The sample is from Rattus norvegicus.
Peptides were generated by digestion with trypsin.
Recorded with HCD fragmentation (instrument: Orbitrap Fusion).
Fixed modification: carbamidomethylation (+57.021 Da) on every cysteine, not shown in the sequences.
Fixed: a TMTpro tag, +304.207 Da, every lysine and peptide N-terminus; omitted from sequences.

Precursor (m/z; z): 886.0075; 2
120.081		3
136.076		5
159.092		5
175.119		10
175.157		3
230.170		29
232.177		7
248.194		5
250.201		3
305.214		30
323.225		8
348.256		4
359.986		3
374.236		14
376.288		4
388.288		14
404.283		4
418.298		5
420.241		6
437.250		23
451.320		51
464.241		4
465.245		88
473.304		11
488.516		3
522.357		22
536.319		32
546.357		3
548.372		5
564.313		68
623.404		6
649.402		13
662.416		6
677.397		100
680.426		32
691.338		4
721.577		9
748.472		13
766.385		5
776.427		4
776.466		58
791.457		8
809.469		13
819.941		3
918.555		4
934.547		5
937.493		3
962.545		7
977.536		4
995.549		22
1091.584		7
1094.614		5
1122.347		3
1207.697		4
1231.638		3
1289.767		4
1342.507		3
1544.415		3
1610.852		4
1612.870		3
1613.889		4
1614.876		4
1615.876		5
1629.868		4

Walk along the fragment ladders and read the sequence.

The precursor m/z of 886.0075 at charge 2+ translates to a neutral mass of 1770.000 Da.

Take water plus a proton (19.018) as the start and read the y series from the C-terminus:
y1 451.320: +432.302 = K(+304.21)
y2 522.357: +71.037 = A
y3 623.404: +101.047 = T
y4 680.426: +57.022 = G
y5 809.469: +129.043 = E
y6 995.549: +186.080 = W
y7 1094.614: +99.065 = V
y8 1207.697: +113.083 = L/I
Going from the last y ion to the whole peptide (MH+): 563.31 = possibly C(+57.02) + V, or M + Q, after taking off the terminal +304.21

b series, read from the N-terminus, starting from a proton (1.007):
b1 465.245: +464.238 = C(+57.02) with the terminal +304.21
b2 564.313: +99.068 = V
b3 677.397: +113.084 = L/I
b4 776.466: +99.069 = V
b5 962.545: +186.079 = W
b6 1091.584: +129.039 = E

Assigned peptide CVLVWEGTAK, theoretical mass 1770.000 Da. The mass differences alone cannot distinguish L from I.

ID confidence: high
Peak labels:
159.092,immonium W
305.214,whole tag
437.250,a1
451.320,y1
465.245,b1
522.357,y2
536.319,a2
564.313,b2
623.404,y3
649.402,a3
662.416,y4-18
677.397,b3
680.426,y4
748.472,a4
776.466,b4
791.457,y5-18
809.469,y5
934.547,a5
962.545,b5
977.536,y6-18
995.549,y6
1091.584,b6
1094.614,y7
1207.697,y8
1231.638,b8-18